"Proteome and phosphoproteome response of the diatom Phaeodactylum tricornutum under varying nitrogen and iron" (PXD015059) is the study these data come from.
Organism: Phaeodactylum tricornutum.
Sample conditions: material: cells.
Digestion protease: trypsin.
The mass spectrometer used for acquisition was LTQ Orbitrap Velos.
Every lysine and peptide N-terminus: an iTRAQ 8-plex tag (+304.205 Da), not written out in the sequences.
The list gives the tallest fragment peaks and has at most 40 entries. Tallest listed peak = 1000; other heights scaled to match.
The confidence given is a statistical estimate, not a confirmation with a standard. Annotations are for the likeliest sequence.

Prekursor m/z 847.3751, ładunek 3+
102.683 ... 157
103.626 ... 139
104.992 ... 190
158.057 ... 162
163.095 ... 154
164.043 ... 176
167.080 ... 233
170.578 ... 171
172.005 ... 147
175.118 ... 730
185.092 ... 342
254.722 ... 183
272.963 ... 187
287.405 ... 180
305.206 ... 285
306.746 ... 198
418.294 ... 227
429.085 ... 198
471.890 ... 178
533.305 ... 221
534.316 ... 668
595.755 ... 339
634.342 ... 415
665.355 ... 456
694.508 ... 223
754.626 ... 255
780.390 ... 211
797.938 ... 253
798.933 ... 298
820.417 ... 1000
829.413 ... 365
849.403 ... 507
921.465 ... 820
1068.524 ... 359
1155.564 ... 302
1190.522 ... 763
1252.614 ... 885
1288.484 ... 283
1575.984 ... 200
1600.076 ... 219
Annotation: internal PS-H2O at 167.08, y1 at 175.12, internal PS at 185.09, y5 at 533.31, b3 at 534.32, y6 at 634.34, b4 at 665.36, b5 at 780.39, y8 at 820.42, b6-H3PO4 at 849.40, y9 at 921.47, y10 at 1068.52, y11 at 1155.56, b9-H3PO4 at 1190.52, y12 at 1252.61, b9 at 1288.48
Possible peptides:
1. SAAMDS[+79.9663]PEDPSFTGETSSLAR [0.99]
Chemical formula: C95[13C]7H163N27[15N]O43PS
Calculated monoisotopic mass: 2539.1092 Da
Protein: Uncharacterized protein (PTTT1_LOCUS22707, A0A8J9S681)
Measured neutral mass: 2539.103 Da
Residues the ladder does not order: S1-A3, S6-D9, G14-E15, S17-A20